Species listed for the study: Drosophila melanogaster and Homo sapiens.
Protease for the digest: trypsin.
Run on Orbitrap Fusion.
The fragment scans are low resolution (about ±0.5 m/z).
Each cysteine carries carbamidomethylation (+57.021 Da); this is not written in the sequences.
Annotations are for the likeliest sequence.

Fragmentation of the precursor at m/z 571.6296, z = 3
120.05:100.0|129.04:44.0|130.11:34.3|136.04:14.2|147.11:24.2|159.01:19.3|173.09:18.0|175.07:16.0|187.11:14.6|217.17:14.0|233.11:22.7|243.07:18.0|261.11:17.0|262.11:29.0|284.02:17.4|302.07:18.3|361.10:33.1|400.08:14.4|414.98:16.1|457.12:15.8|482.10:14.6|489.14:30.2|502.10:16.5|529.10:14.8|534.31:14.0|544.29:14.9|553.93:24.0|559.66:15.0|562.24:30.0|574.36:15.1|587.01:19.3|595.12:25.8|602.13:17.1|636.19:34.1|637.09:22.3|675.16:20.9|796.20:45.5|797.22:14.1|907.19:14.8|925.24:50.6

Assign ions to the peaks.
147.11 is y1+; 262.11 is y2+; 361.10 is y3+; 595.12 is y5+; 796.20 is y7+; 925.24 is y8+; 261.11 is b2+; 562.24 is b5+; 675.16 is b6+; 559.66 is b10++; 129.04 is y1-H2O+; 243.07 is b2-H2O+; 233.11 is a2+; 120.05 is imm. F; 797.22 is y7+ 13C

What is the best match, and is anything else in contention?
#1 LFATELLESNSFVDK: 0.99